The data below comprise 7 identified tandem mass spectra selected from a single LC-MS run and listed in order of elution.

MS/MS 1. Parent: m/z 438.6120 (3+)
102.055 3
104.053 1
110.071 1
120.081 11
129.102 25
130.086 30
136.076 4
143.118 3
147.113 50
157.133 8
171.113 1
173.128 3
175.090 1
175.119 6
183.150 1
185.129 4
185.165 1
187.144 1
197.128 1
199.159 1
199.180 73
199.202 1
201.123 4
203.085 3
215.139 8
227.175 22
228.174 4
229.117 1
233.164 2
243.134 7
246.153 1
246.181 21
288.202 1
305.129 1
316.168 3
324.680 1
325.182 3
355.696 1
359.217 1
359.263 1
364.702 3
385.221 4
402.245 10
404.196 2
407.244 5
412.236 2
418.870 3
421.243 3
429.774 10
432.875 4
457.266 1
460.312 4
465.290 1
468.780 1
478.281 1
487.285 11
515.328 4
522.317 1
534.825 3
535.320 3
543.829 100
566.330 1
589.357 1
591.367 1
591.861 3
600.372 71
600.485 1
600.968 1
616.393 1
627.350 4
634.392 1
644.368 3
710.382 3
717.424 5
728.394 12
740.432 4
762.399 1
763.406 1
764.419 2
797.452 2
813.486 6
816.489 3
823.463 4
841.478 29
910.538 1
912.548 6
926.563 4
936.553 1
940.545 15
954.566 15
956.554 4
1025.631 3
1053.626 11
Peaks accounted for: {"imm(E)": 102.055, "y1-H2O": 129.102, "y1-NH3": 130.086, "y1": 147.113, "TL-CO internal": 187.144, "TL-H2O internal": 197.128, "a2": 199.180, "LD-CO internal": 201.123, "TL internal": 215.139, "b2": 227.175, "LD internal": 229.117, "IE internal": 243.134, "y2": 246.181, "y3": 359.263, "LDR internal": 385.221, "y7^2+": 429.774, "IETL internal": 457.266, "y4": 460.312, "b8-H2O^2+": 468.780, "y8-H2O^2+": 478.281, "y8^2+": 487.285, "y9-H2O^2+": 534.825, "y9-NH3^2+": 535.320, "y9^2+": 543.829, "y5": 589.357, "y10-H2O^2+": 591.367, "y10-NH3^2+": 591.861, "y10^2+": 600.372, "a8": 926.563, "b8-H2O": 936.553, "b8": 954.566}
Top candidate: ILLDRIETLVK at M+1
Match confidence: 99%
PTMs: none
Chemical formula: C60H109N15O17
Bond coverage: 9 of 10
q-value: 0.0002

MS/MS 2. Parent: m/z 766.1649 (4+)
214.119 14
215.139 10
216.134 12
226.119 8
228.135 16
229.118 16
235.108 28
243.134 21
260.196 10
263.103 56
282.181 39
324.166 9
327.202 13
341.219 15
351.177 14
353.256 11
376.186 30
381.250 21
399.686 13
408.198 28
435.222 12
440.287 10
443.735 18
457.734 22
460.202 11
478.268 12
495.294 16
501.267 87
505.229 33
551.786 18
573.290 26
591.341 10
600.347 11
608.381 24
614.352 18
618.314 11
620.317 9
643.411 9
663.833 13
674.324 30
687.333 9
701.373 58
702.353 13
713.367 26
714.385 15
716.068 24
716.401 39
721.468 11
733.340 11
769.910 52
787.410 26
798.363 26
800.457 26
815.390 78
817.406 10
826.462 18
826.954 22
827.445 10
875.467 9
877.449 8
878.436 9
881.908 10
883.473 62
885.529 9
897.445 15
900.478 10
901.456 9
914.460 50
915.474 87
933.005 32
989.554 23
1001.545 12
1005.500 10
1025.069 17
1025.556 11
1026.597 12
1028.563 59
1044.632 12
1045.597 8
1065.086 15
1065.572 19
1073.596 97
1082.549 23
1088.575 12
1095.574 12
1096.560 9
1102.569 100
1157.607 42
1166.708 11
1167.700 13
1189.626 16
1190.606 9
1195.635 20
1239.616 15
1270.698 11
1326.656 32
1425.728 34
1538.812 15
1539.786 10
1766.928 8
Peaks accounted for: {"NV internal": 214.119, "b2": 216.134, "PGA internal": 226.119, "NL internal": 228.135, "DI internal": 229.118, "AY internal": 235.108, "y2": 260.196, "PAL internal": 282.181, "VSH internal": 324.166, "LVN internal": 327.202, "NLI internal": 341.219, "b6^2+": 351.177, "VPAL internal": 381.250, "b7-NH3^2+": 399.686, "b7^2+": 408.198, "LVNL internal": 440.287, "b8^2+": 457.734, "b4": 460.202, "PALVN internal": 495.294, "y10^2+": 551.786, "b5": 573.290, "y5": 600.347, "PALVNL internal": 608.381, "y11^2+": 620.317, "y12^2+": 663.833, "y13^2+": 713.367, "y6": 714.385, "y20^3+": 716.068, "y20^3+ M+1": 716.401, "y14^2+": 769.910, "b7-NH3": 798.363, "b7": 815.390, "y15^2+": 826.462, "y7": 877.449, "y16^2+": 883.473, "b8": 914.460, "y17^2+": 933.005, "y18^2+": 989.554, "y19^2+": 1025.069, "y20-NH3^2+": 1065.086, "y20^2+": 1073.596, "b10": 1082.549, "y10": 1102.569, "b11": 1195.635, "y11": 1239.616, "y12": 1326.656, "y13": 1425.728, "y14": 1538.812}
Top candidate: SKEDIQNVPALVNLIVSHPGAYNGPWLK at M+2
Match confidence: 99%
PTMs: none
Chemical formula: C140H219N37O40
Bond coverage: 20 of 27
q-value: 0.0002

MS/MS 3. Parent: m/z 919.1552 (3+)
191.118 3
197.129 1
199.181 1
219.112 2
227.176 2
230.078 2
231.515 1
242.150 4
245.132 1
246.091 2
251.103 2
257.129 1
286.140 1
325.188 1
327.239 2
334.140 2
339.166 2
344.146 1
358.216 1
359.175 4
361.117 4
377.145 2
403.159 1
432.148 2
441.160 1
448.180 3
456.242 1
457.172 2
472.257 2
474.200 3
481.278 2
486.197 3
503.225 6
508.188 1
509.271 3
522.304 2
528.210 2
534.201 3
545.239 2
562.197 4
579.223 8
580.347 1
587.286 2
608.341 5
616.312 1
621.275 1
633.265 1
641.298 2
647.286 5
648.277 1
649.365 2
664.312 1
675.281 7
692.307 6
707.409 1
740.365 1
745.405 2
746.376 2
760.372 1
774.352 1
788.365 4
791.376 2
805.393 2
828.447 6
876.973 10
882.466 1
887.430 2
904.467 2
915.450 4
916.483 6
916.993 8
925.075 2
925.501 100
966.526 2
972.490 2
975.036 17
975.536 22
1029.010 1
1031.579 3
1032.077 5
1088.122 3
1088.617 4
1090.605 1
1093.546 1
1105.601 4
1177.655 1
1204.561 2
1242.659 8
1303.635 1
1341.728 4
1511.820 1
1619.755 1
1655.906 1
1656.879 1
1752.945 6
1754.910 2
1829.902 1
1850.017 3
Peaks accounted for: {"a2": 191.118, "VP internal": 197.129, "LI-CO internal": 199.181, "b2": 219.112, "LI internal": 227.176, "DN internal": 230.078, "ML internal": 245.132, "NM internal": 246.091, "b3": 334.140, "PPGS internal": 339.166, "MLI internal": 358.216, "NML internal": 359.175, "DNM internal": 361.117, "FDN internal": 377.145, "b4": 448.180, "NMLI internal": 472.257, "DNML internal": 474.200, "FDNM internal": 508.188, "PPGSGI internal": 509.271, "y4": 522.304, "b5-NH3": 562.197, "b5": 579.223, "a6": 664.312, "b6-NH3": 675.281, "b6": 692.307, "b7-NH3": 788.365, "b7": 805.393, "y15^2+": 828.447, "y16^2+": 876.973, "b8-NH3": 887.430, "b8": 904.467, "y17-NH3^2+": 916.993, "y17^2+": 925.501, "y18-NH3^2+": 966.526, "y18^2+": 975.036, "y18^2+ M+1": 975.536, "y19^2+": 1031.579, "y19^2+ M+1": 1032.077, "y20^2+": 1088.122, "y20^2+ M+1": 1088.617, "y9": 1105.601, "y10": 1242.659, "y11": 1341.728, "y16": 1752.945}
Top candidate: AFDNMLIVPPGSGIVHQVNLEYLAR at M+2
Match confidence: 99%
PTMs: none
Chemical formula: C125H197N33O35S
Bond coverage: 13 of 24
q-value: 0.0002

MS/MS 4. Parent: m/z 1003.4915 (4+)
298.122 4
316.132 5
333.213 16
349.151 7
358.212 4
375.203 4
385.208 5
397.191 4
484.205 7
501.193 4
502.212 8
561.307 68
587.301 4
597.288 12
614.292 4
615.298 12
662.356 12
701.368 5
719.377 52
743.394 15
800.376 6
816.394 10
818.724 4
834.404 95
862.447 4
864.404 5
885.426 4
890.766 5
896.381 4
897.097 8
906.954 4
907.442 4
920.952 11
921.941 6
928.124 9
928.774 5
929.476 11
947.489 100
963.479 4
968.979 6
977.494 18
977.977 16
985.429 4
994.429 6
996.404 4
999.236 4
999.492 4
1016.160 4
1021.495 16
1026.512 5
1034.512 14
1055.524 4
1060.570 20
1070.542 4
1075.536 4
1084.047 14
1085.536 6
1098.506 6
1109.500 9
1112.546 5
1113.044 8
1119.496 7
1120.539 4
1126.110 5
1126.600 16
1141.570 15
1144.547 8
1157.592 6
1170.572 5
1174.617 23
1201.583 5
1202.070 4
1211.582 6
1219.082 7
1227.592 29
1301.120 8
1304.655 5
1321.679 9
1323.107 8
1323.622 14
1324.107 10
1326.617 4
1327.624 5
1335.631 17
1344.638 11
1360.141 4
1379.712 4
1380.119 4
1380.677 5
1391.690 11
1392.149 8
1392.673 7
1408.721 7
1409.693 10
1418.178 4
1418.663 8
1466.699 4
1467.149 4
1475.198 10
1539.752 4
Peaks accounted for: {"PMS-H2O internal": 298.122, "PMS internal": 316.132, "y3": 333.213, "SFN internal": 349.151, "FNL internal": 375.203, "N[Deamidated]GVL internal": 385.208, "b5-H2O": 484.205, "b5": 502.212, "y5": 561.307, "a6": 587.301, "b6-H2O": 597.288, "b6": 615.298, "y6": 662.356, "y7-H2O": 701.368, "y7": 719.377, "b7": 743.394, "b15^2+": 800.376, "y8-H2O": 816.394, "b23^3+": 818.724, "y8": 834.404, "b16^2+": 864.404, "b17^2+": 920.952, "y17^2+": 921.941, "y9-H2O": 929.476, "y9": 947.489, "b18-NH3^2+": 968.979, "b18^2+": 977.494, "b28^3+": 1021.495, "b19^2+": 1034.512, "y10": 1060.570, "b20-NH3^2+": 1075.536, "b20^2+": 1084.047, "b21^2+": 1141.570, "y11-NH3": 1157.592, "y11": 1174.617, "b23-NH3^2+": 1219.082, "b23^2+": 1227.592, "b24^2+": 1301.120, "y12-NH3": 1304.655, "y12": 1321.679, "b25-H2O^2+": 1335.631, "b25^2+": 1344.638, "y13-NH3": 1391.690, "y13": 1408.721, "b26^2+": 1418.178, "b14-H2O": 1466.699, "b27^2+": 1475.198}
Top candidate: TEN[Deamidated]GVLKPGTDKENDQLLNVDGDFSFNLLDGTPMSVK at M+2
Match confidence: 90%
PTMs: deamidation on N3
Chemical formula: C173H274N44O63S
Bond coverage: 21 of 36

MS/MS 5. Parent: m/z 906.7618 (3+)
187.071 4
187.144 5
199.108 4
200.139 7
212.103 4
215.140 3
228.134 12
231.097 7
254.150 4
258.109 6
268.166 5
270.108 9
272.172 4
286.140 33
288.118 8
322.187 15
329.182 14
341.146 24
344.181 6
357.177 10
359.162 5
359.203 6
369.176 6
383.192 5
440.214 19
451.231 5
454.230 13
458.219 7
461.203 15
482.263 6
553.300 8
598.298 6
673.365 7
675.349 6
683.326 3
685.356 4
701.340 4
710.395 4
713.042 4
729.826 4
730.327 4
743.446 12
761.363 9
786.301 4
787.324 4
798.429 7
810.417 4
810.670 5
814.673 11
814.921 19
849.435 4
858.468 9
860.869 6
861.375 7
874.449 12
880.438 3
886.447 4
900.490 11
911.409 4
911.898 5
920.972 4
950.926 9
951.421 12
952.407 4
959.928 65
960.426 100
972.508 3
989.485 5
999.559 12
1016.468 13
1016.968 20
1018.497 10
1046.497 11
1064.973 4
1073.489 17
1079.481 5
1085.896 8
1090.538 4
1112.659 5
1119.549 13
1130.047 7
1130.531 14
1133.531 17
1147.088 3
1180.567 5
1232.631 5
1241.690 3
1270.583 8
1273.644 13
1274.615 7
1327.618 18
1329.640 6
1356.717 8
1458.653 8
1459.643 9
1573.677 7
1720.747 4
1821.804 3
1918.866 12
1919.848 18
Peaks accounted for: {"ADA internal": 258.109, "DAT-H2O internal": 270.108, "b3": 286.140, "DAT internal": 288.118, "y2": 322.187, "a4": 329.182, "b4": 357.177, "b5-H2O": 440.214, "y3": 451.231, "b5": 458.219, "PTFD internal": 461.203, "b6-H2O": 553.300, "y4": 598.298, "b7": 685.356, "y12^2+": 729.826, "y12^2+ M+1": 730.327, "y5": 761.363, "b8": 798.429, "y14^2+": 860.869, "y14^2+ M+1": 861.375, "y6": 874.449, "y15^2+": 911.409, "y16-H2O^2+": 950.926, "y16-NH3^2+": 951.421, "y16^2+": 959.928, "y16^2+ M+1": 960.426, "y7": 989.485, "y17^2+": 1016.468, "y17^2+ M+1": 1016.968, "y8": 1046.497, "y18-NH3^2+": 1064.973, "y18^2+": 1073.489, "y19^2+": 1130.047, "y9": 1133.531, "y20^2+": 1180.567, "y10": 1270.583, "y11": 1327.618, "y12": 1458.653, "y13": 1573.677, "y14": 1720.747, "y15": 1821.804, "y16": 1918.866}
Top candidate: VADATINLPTFDMGHSGDIYFEFR at M+2
Match confidence: 99%
PTMs: none
Chemical formula: C123H178N30O38S
Bond coverage: 20 of 23
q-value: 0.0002

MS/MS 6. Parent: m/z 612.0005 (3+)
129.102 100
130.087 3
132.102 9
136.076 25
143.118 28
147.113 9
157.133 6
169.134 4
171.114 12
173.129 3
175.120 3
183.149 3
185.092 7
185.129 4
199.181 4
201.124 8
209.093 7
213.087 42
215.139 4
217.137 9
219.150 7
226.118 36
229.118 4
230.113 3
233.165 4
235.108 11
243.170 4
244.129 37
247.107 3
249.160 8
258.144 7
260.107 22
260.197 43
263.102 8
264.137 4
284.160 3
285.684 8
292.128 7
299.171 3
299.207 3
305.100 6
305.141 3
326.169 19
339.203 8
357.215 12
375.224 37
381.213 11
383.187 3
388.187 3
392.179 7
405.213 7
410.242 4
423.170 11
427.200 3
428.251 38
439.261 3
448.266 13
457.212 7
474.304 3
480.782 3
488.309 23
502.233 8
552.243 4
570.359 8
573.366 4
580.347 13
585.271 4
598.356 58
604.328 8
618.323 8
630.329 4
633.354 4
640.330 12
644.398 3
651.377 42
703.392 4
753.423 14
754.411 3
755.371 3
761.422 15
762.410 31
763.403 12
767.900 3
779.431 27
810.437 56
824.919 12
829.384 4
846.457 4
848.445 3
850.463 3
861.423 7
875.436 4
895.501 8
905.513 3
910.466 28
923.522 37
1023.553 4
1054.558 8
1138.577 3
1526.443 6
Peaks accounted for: {"y1": 132.102, "imm(Y)": 136.076, "a2": 143.118, "b2": 171.114, "PD-CO internal": 185.092, "DL-CO internal": 201.124, "PD internal": 213.087, "DL internal": 229.118, "y2-NH3": 243.170, "DK internal": 244.129, "KE internal": 258.144, "MQ internal": 260.107, "y2": 260.197, "QY-CO internal": 264.137, "QY internal": 292.128, "b3": 299.207, "LPD internal": 326.169, "b7-H2O^2+": 339.203, "y3-H2O": 357.215, "y3": 375.224, "y6-H2O^2+": 381.213, "YLD internal": 392.179, "QYL internal": 405.213, "b4-H2O": 410.242, "MQY internal": 423.170, "b4": 428.251, "PDLM internal": 457.212, "y4": 488.309, "a6": 570.359, "b6-H2O": 580.347, "PDLMQ internal": 585.271, "b6": 598.356, "y10^2+": 618.323, "y5-H2O": 633.354, "y5": 651.377, "y6-H2O": 761.422, "y6-NH3": 762.410, "y13^2+": 767.900, "y6": 779.431, "b8": 810.437, "b9-H2O": 905.513, "y7": 910.466, "b9": 923.522, "y8": 1023.553, "b10": 1054.558, "y9": 1138.577}
Top candidate: GLKEGLPDLMQYLDKL at M+1
Match confidence: 99%
PTMs: none
Chemical formula: C83H137N19O25S
Bond coverage: 13 of 15
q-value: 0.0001

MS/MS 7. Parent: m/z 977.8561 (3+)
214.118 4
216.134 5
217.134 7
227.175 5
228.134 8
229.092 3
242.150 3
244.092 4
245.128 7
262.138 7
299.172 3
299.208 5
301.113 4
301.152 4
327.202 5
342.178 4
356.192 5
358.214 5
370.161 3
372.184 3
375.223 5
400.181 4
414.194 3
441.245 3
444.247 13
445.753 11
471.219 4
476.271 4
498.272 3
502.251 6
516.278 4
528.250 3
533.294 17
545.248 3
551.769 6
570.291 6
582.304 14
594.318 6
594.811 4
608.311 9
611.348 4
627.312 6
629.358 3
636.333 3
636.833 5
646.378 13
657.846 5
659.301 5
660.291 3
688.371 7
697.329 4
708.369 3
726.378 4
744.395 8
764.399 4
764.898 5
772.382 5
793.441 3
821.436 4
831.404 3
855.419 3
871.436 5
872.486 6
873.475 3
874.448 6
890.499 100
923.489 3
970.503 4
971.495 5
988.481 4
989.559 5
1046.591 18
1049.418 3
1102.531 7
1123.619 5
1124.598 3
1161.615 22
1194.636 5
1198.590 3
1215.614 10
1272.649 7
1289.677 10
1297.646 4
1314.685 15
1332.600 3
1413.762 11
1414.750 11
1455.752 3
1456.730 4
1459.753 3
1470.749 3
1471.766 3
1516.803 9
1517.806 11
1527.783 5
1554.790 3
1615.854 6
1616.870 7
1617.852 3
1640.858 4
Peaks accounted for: {"VGG internal": 214.118, "b2": 216.134, "PF-CO internal": 217.134, "NL internal": 228.134, "NN internal": 229.092, "LQ internal": 242.150, "QD internal": 244.092, "PF internal": 245.128, "y2": 262.138, "GLQ internal": 299.172, "QDG internal": 301.113, "NLV internal": 327.202, "NNL internal": 342.178, "GGLQ internal": 356.192, "PFL internal": 358.214, "y3": 375.223, "QDGV internal": 400.181, "NNLV internal": 441.245, "b4": 444.247, "y8^2+": 445.753, "y4": 476.271, "PFLGT internal": 516.278, "y5": 533.294, "PFWN internal": 545.248, "b9^2+": 551.769, "b10^2+": 608.311, "y6-NH3": 629.358, "y12-H2O^2+": 636.333, "y12-NH3^2+": 636.833, "y6": 646.378, "b11^2+": 657.846, "b6": 688.371, "b14^2+": 764.399, "b14^2+ M+1": 764.898, "PFWNNL internal": 772.382, "y7": 793.441, "y8-H2O": 872.486, "y8-NH3": 873.475, "b7": 874.448, "y8": 890.499, "b8": 988.481, "y9": 989.559, "y10": 1046.591, "b9": 1102.531, "y11": 1161.615, "b10-NH3": 1198.590, "b10": 1215.614, "y12-NH3": 1272.649, "y12": 1289.677, "b11-NH3": 1297.646, "b11": 1314.685, "b12": 1413.762, "y15": 1516.803, "y15 M+1": 1517.806, "b14": 1527.783, "y16": 1615.854, "y16 M+1": 1616.870, "b15": 1640.858}
Top candidate: SKLDPFWNNLVVGGLQDGVPFLGTIDK at M+2
Match confidence: 99%
PTMs: none
Chemical formula: C136H209N33O39
Bond coverage: 21 of 26
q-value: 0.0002

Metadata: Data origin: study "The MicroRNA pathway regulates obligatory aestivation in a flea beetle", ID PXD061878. This sample is of Psylliodes chrysocephalus origin. Experimental condition: material: whole body, adult females (pool of 4). Proteolytic enzyme: trypsin. Fragmentation was carried out by HCD, with Q Exactive as the instrument.